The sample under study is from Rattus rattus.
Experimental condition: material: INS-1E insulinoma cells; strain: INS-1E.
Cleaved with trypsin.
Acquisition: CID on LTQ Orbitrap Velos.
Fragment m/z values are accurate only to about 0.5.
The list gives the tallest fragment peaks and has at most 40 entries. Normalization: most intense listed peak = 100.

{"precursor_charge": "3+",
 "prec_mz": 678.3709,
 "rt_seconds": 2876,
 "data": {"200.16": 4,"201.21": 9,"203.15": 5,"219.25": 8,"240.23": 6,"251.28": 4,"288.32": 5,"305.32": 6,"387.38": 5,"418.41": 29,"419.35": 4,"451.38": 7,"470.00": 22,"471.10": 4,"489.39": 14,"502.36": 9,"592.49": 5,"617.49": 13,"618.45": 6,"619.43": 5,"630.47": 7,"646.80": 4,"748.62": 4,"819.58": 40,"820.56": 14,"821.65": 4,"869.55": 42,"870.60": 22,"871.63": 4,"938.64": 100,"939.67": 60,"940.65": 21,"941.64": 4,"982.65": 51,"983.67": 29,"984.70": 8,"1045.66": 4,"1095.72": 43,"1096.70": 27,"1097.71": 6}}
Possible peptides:
1. [iTRAQ8plex]-IAQSDYIPT[Dehydrated]QQDVLR | 85%
Calculated mass: 2032.0896 Da
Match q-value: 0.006
Measured neutral mass: 2032.091 Da
Order taken from the database: S4-D5, P8-Q10, L14-R15
Matched peaks: y8 = 938.64, y8 M+1 = 939.67, b6 = 982.65, b7 = 1095.72, b5 = 819.58, b1 = 418.41, b6 M+1 = 983.67, b7 M+1 = 1096.70, y8^2+ = 470.00, b2 = 489.39, b5 M+1 = 820.56, b3 = 617.49, y4 = 502.36, y5 = 630.47, b3 M+1 = 618.45, y3 = 387.38, y2 = 288.32, b1 M+1 = 419.35